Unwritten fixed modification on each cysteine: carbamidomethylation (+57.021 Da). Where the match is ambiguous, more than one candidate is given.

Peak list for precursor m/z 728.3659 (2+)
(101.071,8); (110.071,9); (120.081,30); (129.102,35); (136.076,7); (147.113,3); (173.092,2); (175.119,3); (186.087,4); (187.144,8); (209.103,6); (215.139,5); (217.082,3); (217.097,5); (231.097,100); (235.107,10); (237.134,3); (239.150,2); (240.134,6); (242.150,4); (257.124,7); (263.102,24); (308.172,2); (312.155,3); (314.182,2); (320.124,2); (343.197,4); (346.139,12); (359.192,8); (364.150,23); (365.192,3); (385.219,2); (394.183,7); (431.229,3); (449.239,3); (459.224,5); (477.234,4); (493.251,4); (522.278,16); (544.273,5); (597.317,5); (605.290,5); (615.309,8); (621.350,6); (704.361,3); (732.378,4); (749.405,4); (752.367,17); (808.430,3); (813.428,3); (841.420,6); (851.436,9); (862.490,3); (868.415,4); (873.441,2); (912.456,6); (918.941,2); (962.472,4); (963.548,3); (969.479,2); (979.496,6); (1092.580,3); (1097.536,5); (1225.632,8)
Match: FDTLQVHAGQKPD
ID confidence: 0.99
Could also be: nothing close
Precursor error: +1.3 ppm; Cleavages seen: 10 of 12; Source protein: O-acetylhomoserine/O-acetylserine sulfhydrylase (Cthe_1842, A3DGI4); Position in protein: 8-20; Species: Acetivibrio thermocellus; Measured neutral mass: 1454.717 Da; Specificity: one end was not made by the enzyme; Residues the ladder does not order: F1-D2, P12-D13
Fragment matches:
y2: 231.097
y3: 359.192
y5: 544.273
y6: 615.309
y7: 752.367
y8: 851.436
y9: 979.496
y10: 1092.580
y11²⁺: 597.317
b2: 263.102
b3: 364.150
b4: 477.234
b5: 605.290
b6: 704.361
b7: 841.420
b8: 912.456
b9: 969.479
b10: 1097.536
b11: 1225.632
y9-NH3: 962.472
b3-H2O: 346.139
b4-H2O: 459.224
a2: 235.107
a4: 449.239
a7: 813.428
int GQ: 186.087
int TL-CO: 187.144
int HA: 209.103
int TL: 215.139
int DT: 217.082
int VH: 237.134
int LQ: 242.150
int AGQ: 257.124
int VHA: 308.172
int GQK: 314.182
int TLQ: 343.197
int QVH: 365.192
int AGQK: 385.219
int HAGQ: 394.183
Imm-Q: 101.071
Imm-H: 110.071
Imm-F: 120.081

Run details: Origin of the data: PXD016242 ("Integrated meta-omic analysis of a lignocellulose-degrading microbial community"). Recorded for this sample: organism: SEM1b microbial consortium (Ruminiclostridium thermocellum, Coprothermobacter proteolyticus, Methanothermobacter thermautotrophicus and others); material: cells from culture; medium: spruce cellulose medium; time: 23 h. The digest was prepared with trypsin. Acquisition details: instrument Q Exactive, fragmentation HCD.